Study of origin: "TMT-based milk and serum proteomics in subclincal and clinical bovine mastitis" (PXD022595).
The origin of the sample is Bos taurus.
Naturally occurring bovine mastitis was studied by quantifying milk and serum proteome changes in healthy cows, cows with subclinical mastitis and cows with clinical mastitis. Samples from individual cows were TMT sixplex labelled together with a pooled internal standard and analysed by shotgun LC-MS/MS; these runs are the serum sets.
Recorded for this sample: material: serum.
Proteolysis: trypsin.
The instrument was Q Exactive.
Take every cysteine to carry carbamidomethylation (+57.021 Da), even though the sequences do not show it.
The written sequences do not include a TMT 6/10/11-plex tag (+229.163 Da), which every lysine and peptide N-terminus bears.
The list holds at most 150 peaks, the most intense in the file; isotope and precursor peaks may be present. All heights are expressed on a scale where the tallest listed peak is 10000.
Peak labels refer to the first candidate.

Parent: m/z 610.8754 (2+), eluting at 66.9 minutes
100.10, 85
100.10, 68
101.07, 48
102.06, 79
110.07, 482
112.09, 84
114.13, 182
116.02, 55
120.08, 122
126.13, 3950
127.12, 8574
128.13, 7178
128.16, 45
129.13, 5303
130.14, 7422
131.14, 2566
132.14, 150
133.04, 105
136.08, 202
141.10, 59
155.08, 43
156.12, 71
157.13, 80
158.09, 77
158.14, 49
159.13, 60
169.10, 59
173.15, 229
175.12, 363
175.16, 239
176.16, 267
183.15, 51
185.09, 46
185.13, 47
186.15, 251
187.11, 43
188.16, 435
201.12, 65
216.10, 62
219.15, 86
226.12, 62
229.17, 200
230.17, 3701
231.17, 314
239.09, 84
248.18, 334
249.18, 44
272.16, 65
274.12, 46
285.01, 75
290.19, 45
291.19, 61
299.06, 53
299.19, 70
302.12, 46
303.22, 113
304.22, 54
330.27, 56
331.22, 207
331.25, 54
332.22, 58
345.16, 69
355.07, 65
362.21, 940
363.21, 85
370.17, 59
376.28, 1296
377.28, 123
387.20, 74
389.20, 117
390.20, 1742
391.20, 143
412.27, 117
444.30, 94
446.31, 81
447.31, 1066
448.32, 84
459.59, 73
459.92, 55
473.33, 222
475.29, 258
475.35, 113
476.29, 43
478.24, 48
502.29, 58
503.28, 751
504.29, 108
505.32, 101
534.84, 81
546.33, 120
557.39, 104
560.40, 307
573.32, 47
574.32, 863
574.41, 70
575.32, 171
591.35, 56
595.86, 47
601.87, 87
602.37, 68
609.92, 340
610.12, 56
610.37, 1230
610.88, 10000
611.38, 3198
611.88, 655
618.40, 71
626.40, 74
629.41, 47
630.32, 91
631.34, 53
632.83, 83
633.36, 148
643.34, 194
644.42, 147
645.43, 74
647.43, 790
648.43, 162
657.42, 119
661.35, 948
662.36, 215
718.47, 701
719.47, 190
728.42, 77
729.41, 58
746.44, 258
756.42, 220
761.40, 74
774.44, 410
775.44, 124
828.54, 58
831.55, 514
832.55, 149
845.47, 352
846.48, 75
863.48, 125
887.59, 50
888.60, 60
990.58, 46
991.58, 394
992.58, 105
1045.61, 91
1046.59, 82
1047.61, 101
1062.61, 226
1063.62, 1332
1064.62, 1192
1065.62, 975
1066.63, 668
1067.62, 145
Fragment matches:
126.13	tag reporter
127.12	tag reporter
128.13	tag reporter
129.13	tag reporter
130.14	tag reporter
131.14	tag reporter
132.14	tag reporter isotope
133.04	imm(C(cam))
157.13	internal-LA-CO
185.13	internal-LA
201.12	internal-SI
230.17	whole tag
231.17	whole tag isotope
272.16	internal-LAS
362.21	a1
363.21	a1 isotope
376.28	y1
377.28	y1 isotope
390.20	b1
391.20	b1 isotope
447.31	y2
448.32	y2 isotope
475.29	a2
476.29	a2 isotope
503.28	b2
504.29	b2 isotope
546.33	a3
560.40	y3
574.32	b3
575.32	b3 isotope
601.87	parent-H2O 2+
602.37	parent-H2O 2+ isotope
610.88	parent 2+
611.38	parent 2+ isotope
611.88	parent 2+ 2nd isotope
629.41	y4-H2O
633.36	a4
643.34	b4-H2O
647.43	y4
648.43	y4 isotope
661.35	b4
662.36	b4 isotope
718.47	y5
719.47	y5 isotope
746.44	a5
756.42	b5-H2O
774.44	b5
775.44	b5 isotope
831.55	y6
832.55	y6 isotope
845.47	b6
846.48	b6 isotope
Matches:
- CLASIAK (confident, 99%)
Calculated mass: 1219.7364 Da
Explained intensity: 81%
Cleavages seen: 6 of 6
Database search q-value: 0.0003
Organism: Bos taurus
Neutral mass: 1219.736 Da
Order taken from the database: none